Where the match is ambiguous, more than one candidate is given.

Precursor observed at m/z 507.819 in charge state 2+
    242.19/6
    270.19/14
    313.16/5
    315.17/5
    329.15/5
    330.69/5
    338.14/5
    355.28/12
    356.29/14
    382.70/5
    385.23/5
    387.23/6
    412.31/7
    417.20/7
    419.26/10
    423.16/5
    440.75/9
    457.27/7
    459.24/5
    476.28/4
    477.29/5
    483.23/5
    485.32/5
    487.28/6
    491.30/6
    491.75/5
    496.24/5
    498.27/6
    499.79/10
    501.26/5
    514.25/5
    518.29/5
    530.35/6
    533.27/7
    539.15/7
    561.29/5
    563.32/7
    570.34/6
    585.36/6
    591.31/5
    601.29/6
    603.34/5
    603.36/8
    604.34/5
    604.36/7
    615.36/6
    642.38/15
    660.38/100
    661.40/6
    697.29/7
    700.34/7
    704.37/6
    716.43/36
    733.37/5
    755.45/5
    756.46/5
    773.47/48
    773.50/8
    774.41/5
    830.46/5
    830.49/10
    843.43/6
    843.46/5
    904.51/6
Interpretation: IKLPSGSK[Carbamidomethyl]K (moderate, 65%); alternatively IKLPSGSKK[Carbamidomethyl] (very low, 5%); alternatively something else (very low, 30%)
Peak labels for the leading candidate:
  242.19 b2
  270.19 b5++
  329.15 internal-PSGS
  330.69 y6++
  355.28 b3
  387.23 y7++
  419.26 y3
  476.28 y4
  563.32 y5
  660.38 y6
  755.45 y7-H2O
  773.47 y7

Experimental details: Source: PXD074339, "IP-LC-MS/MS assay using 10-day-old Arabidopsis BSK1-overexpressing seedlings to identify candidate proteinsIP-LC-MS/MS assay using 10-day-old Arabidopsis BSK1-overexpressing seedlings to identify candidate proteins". Derived from Arabidopsis thaliana. Experimental condition: material: seedlings; time: 10 days; extract: anti-GFP immunoprecipitation. Protein cleavage by trypsin. MS/MS on timsTOF Pro, fragmentation by CID.